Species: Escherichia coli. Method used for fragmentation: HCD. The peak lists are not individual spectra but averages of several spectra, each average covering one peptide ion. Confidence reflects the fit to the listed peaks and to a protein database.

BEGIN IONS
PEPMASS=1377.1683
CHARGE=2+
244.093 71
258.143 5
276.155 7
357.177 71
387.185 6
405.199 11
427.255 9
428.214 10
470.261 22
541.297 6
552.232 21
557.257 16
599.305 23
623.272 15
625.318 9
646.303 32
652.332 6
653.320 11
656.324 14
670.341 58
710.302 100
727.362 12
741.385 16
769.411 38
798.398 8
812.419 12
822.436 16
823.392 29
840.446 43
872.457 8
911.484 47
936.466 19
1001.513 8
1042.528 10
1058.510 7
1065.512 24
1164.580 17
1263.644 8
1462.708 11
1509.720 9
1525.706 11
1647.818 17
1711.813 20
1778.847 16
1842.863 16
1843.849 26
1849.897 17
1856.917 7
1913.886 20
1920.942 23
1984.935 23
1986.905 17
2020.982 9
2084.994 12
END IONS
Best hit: DQIIEAVAAMSVM(ox)DVVELISAM(ox)EEK
Conf.: almost certain, 98%
Elemental formula: C116H197N27O43S3
Monoisotopic mass: 2752.3221 Da
Share of listed intensity explained: 83%
Fragment annotation: 276.16 is y_2 | 405.20 is y_3 | 552.23 is y_4 | 623.27 is y_5 | 710.30 is y_6 | 823.39 is y_7 | 936.47 is y_8 | 1065.51 is y_9 | 1164.58 is y_10 | 1263.64 is y_11 | 1525.71 is y_13 | 1711.81 is y_15 | 1842.86 is y_16 | 1913.89 is y_17 | 1984.94 is y_18 | 244.09 is b_2 | 357.18 is b_3 | 470.26 is b_4 | 599.31 is b_5 | 670.34 is b_6 | 769.41 is b_7 | 840.45 is b_8 | 911.48 is b_9 | 1042.53 is b_10 | 258.14 is y_2-H2O | 387.19 is y_3-H2O | 646.30 is y_6-CH4SO | 1001.51 is y_9-CH4SO | 1647.82 is y_15-CH4SO | 1778.85 is y_16-CH4SO | 1849.90 is y_17-CH4SO | 1920.94 is y_18-CH4SO | 652.33 is b_6-H2O | 653.32 is b_6-NH3 | 822.44 is b_8-H2O | 427.26 is IIEA internal | 1843.85 is y_16 M+1